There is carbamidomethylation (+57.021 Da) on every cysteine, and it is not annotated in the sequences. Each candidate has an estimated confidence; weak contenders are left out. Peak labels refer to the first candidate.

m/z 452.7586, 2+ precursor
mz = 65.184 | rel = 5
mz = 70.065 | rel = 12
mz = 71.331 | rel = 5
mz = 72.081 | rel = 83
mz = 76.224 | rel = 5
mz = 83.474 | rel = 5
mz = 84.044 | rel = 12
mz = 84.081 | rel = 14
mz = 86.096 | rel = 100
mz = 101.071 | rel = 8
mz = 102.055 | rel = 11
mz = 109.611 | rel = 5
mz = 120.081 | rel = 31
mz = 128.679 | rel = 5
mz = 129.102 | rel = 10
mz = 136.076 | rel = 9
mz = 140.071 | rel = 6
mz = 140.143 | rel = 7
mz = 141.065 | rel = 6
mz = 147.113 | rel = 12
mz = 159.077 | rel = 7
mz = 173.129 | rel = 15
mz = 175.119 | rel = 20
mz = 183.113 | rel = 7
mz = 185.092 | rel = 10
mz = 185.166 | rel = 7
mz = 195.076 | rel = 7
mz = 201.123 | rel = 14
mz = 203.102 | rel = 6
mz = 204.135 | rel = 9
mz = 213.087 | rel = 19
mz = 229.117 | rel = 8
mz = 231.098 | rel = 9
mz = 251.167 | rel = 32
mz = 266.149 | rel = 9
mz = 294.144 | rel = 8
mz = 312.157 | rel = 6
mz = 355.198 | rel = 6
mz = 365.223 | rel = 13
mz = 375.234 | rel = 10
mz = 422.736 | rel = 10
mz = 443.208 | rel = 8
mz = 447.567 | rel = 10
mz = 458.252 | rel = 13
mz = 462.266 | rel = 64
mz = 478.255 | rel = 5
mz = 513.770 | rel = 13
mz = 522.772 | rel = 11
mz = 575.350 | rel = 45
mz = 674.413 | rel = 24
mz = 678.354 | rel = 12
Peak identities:
- y1, 175.119
- y3, 375.234
- y4, 462.266
- y5, 575.350
- y6, 674.413
- b2, 231.098
- b2-H2O, 213.087
- b3-H2O, 312.157
- a1, 102.055
- a2, 203.102
- int. TV-CO, 173.129
- int. TV-H2O, 183.113
- int. TV, 201.123
- immonium V, 72.081
- immonium E-H2O, 84.044
- immonium L/I, 86.096
Putative peptide: ETVLSSLR
Confidence: very strong
Elemental formula: C38H69N11O14; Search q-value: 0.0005; Precursor neutral mass: 903.503 Da

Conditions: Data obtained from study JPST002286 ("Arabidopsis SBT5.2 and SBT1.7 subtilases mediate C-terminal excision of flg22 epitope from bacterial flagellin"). The sample: organism: Arabidopsis thaliana; strain: Columbia; material: native 2D gel piece of submerged culture medium; genotype: wild type; medium: B5 liquid medium with 1% sucrose; extract: in-gel Lys-C/trypsin digest. The proteins were cleaved with trypsin. Mass spectrometer: Q Exactive. Fragmentation method: HCD.